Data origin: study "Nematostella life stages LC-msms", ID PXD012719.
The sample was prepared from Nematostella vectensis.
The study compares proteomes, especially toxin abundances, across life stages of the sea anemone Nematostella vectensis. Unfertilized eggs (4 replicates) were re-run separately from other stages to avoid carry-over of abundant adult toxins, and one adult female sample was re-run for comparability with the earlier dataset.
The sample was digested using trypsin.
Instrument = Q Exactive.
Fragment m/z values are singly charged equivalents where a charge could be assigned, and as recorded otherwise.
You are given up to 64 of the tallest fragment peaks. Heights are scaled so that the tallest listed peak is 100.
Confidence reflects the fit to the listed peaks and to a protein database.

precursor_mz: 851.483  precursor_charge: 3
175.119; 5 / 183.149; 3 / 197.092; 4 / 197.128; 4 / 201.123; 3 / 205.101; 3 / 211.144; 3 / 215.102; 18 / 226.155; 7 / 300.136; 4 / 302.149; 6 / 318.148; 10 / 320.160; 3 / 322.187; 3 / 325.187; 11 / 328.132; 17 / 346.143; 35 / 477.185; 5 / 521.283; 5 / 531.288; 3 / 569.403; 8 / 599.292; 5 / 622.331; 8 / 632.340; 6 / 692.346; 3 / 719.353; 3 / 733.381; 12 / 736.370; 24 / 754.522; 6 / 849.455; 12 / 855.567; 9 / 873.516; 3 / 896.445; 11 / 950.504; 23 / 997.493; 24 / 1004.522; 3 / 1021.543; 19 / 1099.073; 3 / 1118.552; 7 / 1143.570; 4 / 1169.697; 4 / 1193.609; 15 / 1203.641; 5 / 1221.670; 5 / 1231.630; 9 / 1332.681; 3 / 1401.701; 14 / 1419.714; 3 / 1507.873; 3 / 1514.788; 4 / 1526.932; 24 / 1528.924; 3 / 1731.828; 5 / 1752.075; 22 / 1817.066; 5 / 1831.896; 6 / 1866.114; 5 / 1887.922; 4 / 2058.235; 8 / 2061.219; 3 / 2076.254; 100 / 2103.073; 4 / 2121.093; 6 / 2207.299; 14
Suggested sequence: (+42.01)-ATMMPLNPKPFLNSLTGKPVIIK - 0.90
Matched intensity: 51%
Cleavages seen: 9 of 22
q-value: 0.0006
Source protein: Sm protein F (NEMVEDRAFT_v1g163667, A7RX20)
Taxon: Nematostella vectensis
Order taken from the database: A1-T2, P5-L6, P8-K9, P10-L15, G17-K18, P19-K23
Ions assigned: 569.403 y5, 754.522 y7, 855.567 y8, 1526.932 y14, 1752.075 y16, 1866.114 y17, 2076.254 y19, 2207.299 y20, 215.102 b2, 346.143 b3, 477.185 b4, 2058.235 y19-H2O, 197.092 b2-H2O, 328.132 b3-H2O, 318.148 a3, 183.149 int PL-CO, 197.128 int PV, 201.123 int SL, 211.144 int PL, 226.155 int PK, 325.187 int PLN